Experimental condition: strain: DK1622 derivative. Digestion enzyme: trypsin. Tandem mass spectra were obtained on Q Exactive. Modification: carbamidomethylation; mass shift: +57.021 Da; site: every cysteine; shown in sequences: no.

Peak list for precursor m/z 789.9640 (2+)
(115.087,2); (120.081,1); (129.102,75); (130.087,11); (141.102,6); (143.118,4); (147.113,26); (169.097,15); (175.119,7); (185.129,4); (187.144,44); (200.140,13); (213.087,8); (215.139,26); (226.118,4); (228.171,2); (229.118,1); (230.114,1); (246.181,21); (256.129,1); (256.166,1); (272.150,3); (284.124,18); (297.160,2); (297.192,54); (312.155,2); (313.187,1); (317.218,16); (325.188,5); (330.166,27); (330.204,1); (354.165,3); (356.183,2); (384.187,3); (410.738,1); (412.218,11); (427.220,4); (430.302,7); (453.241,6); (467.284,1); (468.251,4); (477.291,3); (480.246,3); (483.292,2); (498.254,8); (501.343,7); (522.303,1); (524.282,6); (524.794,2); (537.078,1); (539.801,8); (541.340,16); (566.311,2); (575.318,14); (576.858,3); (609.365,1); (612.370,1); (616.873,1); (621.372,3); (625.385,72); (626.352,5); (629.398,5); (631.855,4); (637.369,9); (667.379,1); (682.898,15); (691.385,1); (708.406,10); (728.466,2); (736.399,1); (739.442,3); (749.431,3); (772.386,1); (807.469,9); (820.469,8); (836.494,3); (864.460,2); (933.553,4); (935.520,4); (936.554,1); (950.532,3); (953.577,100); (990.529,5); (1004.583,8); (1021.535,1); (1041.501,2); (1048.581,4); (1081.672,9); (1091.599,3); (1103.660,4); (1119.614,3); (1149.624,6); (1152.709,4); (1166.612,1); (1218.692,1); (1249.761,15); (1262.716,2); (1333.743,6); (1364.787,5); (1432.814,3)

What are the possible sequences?
TLDPAKPQVQALAVK, probability 0.99

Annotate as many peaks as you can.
{"y9": 953.577, "y1-H2O": 129.102, "y12++": 625.385, "int(PAK)": 297.192, "a2": 187.144, "b3": 330.166, "y1": 147.113, "b2": 215.139, "y2": 246.181, "int(DPA)": 284.124, "y10++": 541.340, "y3": 317.218, "y13++": 682.898, "int(PA)": 169.097, "y12": 1249.761, "b11++": 575.318, "int(AK)": 200.140, "y1-NH3": 130.087, "int(DPAK)": 412.218, "int(PQVQAL)": 637.369, "y10": 1081.672, "b5": 498.254, "b10++": 539.801, "int(DP)": 213.087, "y5": 501.343, "y4": 430.302, "int(PQVQA)": 524.282, "int(PA-CO)": 141.102, "b13": 1333.743, "b11": 1149.624, "b6": 626.352, "int(PQV)": 325.188, "y13": 1364.787, "y6": 629.398, "y11": 1152.709, "b4": 427.220, "b12++": 631.855, "int(AL)": 185.129, "int(PQ)": 226.118, "b5-H2O": 480.246, "y9++": 477.291, "b14": 1432.814, "y11++": 576.858, "int(PAKPQV)": 621.372, "b9": 950.532, "y14++": 739.442, "y2-H2O": 228.171, "b3-H2O": 312.155, "b11-H2O++": 566.311, "y7": 728.466, "b12": 1262.716, "y12-NH3++": 616.873, "b13++": 667.379, "int(LD)": 229.118, "y9-NH3": 936.554, "int(PAKPQ)": 522.303, "y6-NH3": 612.370, "int(ALA)": 256.166, "int(QAL)": 313.187}

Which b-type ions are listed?
b2, b3, b4, b5, b6, b9, b10, b11, b12, b13 and b14.